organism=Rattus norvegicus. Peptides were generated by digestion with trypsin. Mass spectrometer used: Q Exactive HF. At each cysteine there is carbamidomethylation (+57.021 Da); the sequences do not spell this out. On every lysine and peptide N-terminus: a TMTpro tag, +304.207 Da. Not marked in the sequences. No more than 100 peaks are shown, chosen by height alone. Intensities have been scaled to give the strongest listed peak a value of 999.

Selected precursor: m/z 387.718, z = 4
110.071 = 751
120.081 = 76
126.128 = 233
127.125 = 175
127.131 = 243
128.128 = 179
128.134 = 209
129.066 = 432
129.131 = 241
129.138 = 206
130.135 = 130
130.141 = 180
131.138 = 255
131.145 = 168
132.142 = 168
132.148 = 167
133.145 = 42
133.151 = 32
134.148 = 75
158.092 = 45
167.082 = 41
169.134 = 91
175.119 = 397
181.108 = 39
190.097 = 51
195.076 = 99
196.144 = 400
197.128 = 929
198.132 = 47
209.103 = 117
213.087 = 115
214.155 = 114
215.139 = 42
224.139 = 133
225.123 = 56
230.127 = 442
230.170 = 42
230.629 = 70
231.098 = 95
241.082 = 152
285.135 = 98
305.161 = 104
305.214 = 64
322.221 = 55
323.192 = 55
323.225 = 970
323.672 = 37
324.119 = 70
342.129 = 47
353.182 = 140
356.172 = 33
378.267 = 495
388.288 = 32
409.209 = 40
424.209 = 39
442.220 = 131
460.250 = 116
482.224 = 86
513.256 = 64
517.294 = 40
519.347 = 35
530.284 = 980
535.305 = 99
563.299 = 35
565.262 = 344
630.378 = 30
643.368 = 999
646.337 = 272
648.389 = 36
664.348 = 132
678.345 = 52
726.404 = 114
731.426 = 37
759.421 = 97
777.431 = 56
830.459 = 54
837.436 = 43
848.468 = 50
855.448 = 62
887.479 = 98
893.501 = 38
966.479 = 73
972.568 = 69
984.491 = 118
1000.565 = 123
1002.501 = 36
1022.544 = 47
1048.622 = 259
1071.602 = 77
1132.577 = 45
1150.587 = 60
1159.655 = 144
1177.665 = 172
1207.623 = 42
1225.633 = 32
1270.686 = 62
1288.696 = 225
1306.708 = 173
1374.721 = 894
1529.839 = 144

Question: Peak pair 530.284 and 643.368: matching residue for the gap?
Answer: The two peaks differ by 113.084; this matches leucine or isoleucine (L/I), residue mass 113.084.

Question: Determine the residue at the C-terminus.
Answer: Arginine (R)

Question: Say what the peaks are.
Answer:
- 175.119: y1
- 230.127: y3++
- 530.284: y4
- 643.368: y5
- 1002.501: y8
- 158.092: y1-NH3
- 305.161: y2-NH3
- 442.220: y3-NH3
- 513.256: y4-NH3
- 726.404: y6-H2O
- 855.448: y7-H2O
- 984.491: y8-H2O
- 887.479: b5-H2O
- 1000.565: b6-H2O
- 1071.602: b7-H2O
- 356.172: internal-AHF
- 110.071: imm(H)
- 120.081: imm(F)
- 305.214: whole tag
- 126.128: reporter ion
- 127.125: reporter ion
- 127.131: reporter ion
- 128.128: reporter ion
- 128.134: reporter ion
- 129.131: reporter ion
- 129.138: reporter ion
- 130.135: reporter ion
- 130.141: reporter ion
- 131.138: reporter ion
- 131.145: reporter ion
- 132.142: reporter ion
- 132.148: reporter ion
- 133.145: reporter ion
- 133.151: reporter ion
- 134.148: reporter ion
- 230.629: y3++ isotope

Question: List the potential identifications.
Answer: QIEETLAHFR (99%)

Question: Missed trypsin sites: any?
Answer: Missed sites: 0.

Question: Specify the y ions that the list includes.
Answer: y1, y3, y4, y5 and y8.

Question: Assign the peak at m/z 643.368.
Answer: m/z 643.368 is assigned as y5, that is, the last 5 residues (LAHFR), charge 1+.

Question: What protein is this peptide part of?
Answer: Hexokinase-1 (Hk1, P05708), residues 469 to 478.